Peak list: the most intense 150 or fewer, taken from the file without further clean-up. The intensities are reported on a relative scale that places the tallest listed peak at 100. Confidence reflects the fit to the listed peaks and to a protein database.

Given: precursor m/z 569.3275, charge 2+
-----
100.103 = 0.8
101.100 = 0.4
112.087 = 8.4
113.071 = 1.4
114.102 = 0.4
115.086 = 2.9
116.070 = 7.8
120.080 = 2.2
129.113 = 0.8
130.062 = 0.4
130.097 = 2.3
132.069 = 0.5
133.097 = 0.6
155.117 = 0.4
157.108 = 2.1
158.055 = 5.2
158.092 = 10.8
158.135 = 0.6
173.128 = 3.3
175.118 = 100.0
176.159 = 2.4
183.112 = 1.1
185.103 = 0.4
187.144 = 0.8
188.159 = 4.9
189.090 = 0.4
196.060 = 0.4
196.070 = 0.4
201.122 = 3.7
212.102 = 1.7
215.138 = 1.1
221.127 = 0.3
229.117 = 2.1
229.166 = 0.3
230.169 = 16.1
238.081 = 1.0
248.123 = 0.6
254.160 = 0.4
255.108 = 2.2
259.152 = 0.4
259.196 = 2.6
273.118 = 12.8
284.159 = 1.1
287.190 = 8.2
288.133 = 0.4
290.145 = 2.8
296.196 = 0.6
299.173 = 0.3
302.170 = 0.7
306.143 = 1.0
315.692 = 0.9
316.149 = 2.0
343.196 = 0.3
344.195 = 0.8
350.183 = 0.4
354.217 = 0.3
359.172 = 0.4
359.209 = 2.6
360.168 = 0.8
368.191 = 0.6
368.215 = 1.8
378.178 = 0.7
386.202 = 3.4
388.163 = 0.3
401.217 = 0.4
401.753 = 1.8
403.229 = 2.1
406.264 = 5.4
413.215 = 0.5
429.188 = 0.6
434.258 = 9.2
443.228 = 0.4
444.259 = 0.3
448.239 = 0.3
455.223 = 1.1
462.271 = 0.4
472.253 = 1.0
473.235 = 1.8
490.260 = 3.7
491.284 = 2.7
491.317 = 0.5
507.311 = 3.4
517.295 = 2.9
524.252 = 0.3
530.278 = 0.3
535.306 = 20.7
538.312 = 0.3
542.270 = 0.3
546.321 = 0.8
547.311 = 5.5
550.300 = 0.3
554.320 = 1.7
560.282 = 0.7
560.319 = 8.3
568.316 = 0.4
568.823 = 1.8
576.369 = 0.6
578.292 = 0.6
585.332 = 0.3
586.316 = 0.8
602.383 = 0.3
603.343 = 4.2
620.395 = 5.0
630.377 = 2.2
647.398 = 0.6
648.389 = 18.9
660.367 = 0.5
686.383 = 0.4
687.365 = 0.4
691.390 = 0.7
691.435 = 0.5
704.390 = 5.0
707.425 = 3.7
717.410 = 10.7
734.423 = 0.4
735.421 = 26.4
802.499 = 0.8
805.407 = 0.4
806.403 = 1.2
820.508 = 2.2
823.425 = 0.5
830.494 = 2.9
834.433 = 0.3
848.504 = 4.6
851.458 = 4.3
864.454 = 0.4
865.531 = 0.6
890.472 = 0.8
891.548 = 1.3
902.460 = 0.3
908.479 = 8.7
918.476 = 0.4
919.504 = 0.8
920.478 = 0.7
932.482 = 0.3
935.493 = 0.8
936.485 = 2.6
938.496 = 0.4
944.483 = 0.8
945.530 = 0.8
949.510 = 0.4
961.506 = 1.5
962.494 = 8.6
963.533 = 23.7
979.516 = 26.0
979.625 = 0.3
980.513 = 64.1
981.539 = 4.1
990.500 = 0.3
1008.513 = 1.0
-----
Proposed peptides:
1. [+229.1629]-GFTLSLDR (confidence 0.99)
Formula: C48[13C]4H85N12[15N]O15
Theoretical neutral mass: 1136.6393 Da
Backbone bonds with an ion: 7 of 7
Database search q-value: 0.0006
Protein: Uncharacterized protein (NEMVEDRAFT_v1g11770, A7SBY8)
Location: 213-220
Observed mass: 1136.640 Da
Peak annotations:
175.118: y1
290.145: y2
403.229: y3
490.260: y4
603.343: y5
704.390: y6
851.458: y7
287.190: b1
434.258: b2
535.306: b3
648.389: b4
735.421: b5
848.504: b6
963.533: b7
157.108: y1-H2O
158.092: y1-NH3
273.118: y2-NH3
386.202: y3-NH3
472.253: y4-H2O
473.235: y4-NH3
585.332: y5-H2O
586.316: y5-NH3
686.383: y6-H2O
687.365: y6-NH3
834.433: y7-NH3
517.295: b3-H2O
630.377: b4-H2O
717.410: b5-H2O
830.494: b6-H2O
259.196: a1
406.264: a2
507.311: a3
620.395: a4
707.425: a5
820.508: a6
560.319: precursor-H2O^2
173.128: internal-LS-CO
183.112: internal-LS-H2O
187.144: internal-TL-CO
201.122: internal-LS
215.138: internal-TL
229.117: internal-LD
284.159: internal-TLS-H2O
302.170: internal-TLS
316.149: internal-SLD
112.087: immonium R-NH3
120.080: immonium F
129.113: immonium R
230.169: cleaved tag

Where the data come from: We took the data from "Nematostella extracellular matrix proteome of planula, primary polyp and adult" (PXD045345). Biological source: Nematostella vectensis. Sample conditions: material: decellularized mesoglea (extracellular matrix). Proteins were digested with trypsin. Instrument used: Q Exactive.